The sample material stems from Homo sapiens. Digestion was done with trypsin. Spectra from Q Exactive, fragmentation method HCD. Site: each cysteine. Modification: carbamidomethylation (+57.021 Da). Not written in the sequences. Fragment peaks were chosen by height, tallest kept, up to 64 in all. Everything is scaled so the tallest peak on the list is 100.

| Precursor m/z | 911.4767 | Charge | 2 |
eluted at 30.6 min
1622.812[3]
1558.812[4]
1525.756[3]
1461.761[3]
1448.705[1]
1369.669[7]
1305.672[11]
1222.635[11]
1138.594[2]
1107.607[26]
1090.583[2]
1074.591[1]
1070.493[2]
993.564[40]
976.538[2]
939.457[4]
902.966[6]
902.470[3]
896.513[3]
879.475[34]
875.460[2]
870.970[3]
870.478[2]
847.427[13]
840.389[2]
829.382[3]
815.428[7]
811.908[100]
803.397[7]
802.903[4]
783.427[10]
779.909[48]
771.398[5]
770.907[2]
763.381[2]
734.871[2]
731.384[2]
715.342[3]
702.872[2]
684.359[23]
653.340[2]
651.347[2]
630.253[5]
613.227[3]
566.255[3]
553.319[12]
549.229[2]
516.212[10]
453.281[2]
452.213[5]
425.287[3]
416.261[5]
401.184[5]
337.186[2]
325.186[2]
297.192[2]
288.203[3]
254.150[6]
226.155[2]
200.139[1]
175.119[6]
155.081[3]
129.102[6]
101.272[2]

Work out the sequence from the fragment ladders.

Precursor: m/z 911.4767; charge: 2+; neutral mass: 1820.939 Da.

y ions read from the C-terminal end; the starting point is water plus a proton (19.018):
y1 175.119: +156.101 = R
y2 288.203: +113.084 = L/I
y3 416.261: +128.058 = Q
y4 553.319: +137.058 = H
y5 684.359: +131.040 = M
y6 783.427: +99.068 = V
y7 896.513: +113.086 = L/I
y8 993.564: +97.051 = P
y9 1107.607: +114.043 = N
y10 1222.635: +115.028 = D
y11 1369.669: +147.034 = M(+15.99)
y? 1525.756: +156.087 = maybe R, or G + V; order not shown
y? 1622.812: +97.056 = P
Difference between MH+ and the last y ion: 199.13 = maybe A + K; order not shown

For the b series, read from the N-terminus and start from a proton (1.007):
b2 200.139: +199.132 = maybe A + K; order not shown
b3 297.192: +97.053 = P
b? 453.281: +156.089 = maybe R, or G + V; order not shown
b? 715.342: +262.061 = maybe D + M(+15.99), or M + M; order not shown
b? 829.382: +114.040 = N
b? 1138.594: +309.212 = residues left unassigned

These singly charged ions give only part of the sequence: [199.132 Da]P[156.089 Da]M(ox)DNPLVMHQLR. Mass does not tell L from I, so L stands for either.

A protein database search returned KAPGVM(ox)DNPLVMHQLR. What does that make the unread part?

KA accounts for the 199.132 gap (calc. 199.132).
GV accounts for the 156.089 gap (calc. 156.090).
Calculated mass 1820.939 Da; observed 1820.939 Da.

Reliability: 99%
Ions assigned:
internal PG	155.081
y1	175.119
b2	200.139
internal PGV	254.150
y2	288.203
b3	297.192
internal NPL	325.186
b4-17	337.186
internal PGVM(ox)	401.184
y3	416.261
a5	425.287
b5	453.281
internal PGVM(ox)D	516.212
y4	553.319
internal PGVM(ox)DN	630.253
b7-64	651.347
y5	684.359
y12-64(2+)	702.872
b7	715.342
y13-64(2+)	731.384
y12(2+)	734.871
y13(2+)	763.381
y14-64(2+)	779.909
y6	783.427
y14-18(2+)	802.903
y14-17(2+)	803.397
y14(2+)	811.908
y15-64(2+)	815.428
b8	829.382
y15(2+)	847.427
p-64(2+)	879.475
y7	896.513
p-18(2+)	902.470
p-17(2+)	902.966
y8-17	976.538
y8	993.564
b11-64	1074.591
y9-17	1090.583
y9	1107.607
b11	1138.594
y10	1222.635
y11-64	1305.672
y11	1369.669
y13-64	1461.761
y13	1525.756
y14-64	1558.812
y14	1622.812